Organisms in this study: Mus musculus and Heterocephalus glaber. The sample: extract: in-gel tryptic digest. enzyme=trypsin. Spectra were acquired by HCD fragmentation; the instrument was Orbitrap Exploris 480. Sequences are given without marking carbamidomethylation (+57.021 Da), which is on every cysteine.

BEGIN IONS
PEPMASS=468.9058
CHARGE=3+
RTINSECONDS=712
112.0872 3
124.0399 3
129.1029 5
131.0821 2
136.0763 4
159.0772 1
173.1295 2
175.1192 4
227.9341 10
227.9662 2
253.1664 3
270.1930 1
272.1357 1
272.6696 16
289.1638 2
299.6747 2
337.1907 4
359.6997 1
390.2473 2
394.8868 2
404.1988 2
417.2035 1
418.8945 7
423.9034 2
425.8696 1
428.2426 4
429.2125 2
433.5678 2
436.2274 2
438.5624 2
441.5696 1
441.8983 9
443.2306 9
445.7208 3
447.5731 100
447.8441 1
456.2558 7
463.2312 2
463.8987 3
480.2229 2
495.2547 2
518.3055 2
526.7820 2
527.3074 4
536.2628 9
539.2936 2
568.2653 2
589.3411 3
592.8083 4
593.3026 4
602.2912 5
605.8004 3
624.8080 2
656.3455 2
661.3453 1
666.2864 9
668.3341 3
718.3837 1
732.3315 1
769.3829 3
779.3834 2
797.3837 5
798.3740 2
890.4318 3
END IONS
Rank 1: LRADM[+15.9949]EEVRNR - 99%
Monoisotopic mass: 1403.6939 Da; Error: +1.2 ppm; Matched intensity: 57%; Source protein: Apolipoprotein E (APOE, G5CBM7); Protein's organism: Heterocephalus glaber
Matched peaks:
* 175.12 = y1
* 289.16 = y2
* 272.67 = y4^2
* 337.19 = y5^2
* 568.27 = y9^2
* 270.19 = b2
* 456.26 = b4
* 732.33 = b6
* 272.14 = y2-17
* 428.24 = y3-17
* 527.31 = y4-17
* 656.35 = y5-17
* 536.26 = y9-64^2
* 253.17 = b2-17
* 539.29 = b5-64
* 668.33 = b6-64
* 797.38 = b7-64
* 447.57 = prec-64^3
* 463.23 = prec-17^3
* 112.09 = imm R-17